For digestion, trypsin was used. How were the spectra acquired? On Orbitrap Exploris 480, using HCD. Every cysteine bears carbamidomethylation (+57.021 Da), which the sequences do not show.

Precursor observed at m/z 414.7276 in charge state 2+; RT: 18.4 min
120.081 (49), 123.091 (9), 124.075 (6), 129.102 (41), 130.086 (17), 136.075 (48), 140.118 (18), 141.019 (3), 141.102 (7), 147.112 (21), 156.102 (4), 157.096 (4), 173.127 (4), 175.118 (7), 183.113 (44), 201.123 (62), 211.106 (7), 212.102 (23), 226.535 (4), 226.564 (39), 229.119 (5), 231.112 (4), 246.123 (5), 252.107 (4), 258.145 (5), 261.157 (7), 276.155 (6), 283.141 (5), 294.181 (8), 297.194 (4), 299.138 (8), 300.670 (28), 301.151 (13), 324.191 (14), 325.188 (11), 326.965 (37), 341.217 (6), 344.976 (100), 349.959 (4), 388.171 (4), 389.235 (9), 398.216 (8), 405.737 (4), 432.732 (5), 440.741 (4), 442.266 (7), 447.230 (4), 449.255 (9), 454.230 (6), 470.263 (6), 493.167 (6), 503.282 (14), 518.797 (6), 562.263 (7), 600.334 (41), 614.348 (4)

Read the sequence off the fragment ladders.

The 2+ precursor ion, m/z 414.7276, has neutral mass 827.441 Da.

The y ions, taken from the C-terminus, build up from water plus a proton (19.018):
y1 147.112: +128.094 = K
y2 276.155: +129.043 = E
y3 389.235: +113.080 = L/I
y4 503.282: +114.047 = N
y5 600.334: +97.052 = P
Mass difference, last y ion to MH+: 228.11 = a gap that could be D + L/I, or E + V

Putting the steps together: <228.11>PNLEK. This is not a full sequence. L = Leu or Ile.

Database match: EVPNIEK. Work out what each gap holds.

228.11: EV, 228.111 by calculation
The peptide's calculated mass is 827.439 Da.

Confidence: confident
Peaks accounted for: y1-H2O (129.102), y1-NH3 (130.086), y1 (147.112), a2 (201.123), b2-H2O (211.106), b2 (229.119), y2-H2O (258.145), y2 (276.155), y5 2+ (300.670), int PNI (325.188), y3 (389.235), int PNIE (454.230), y4 (503.282), y5 (600.334)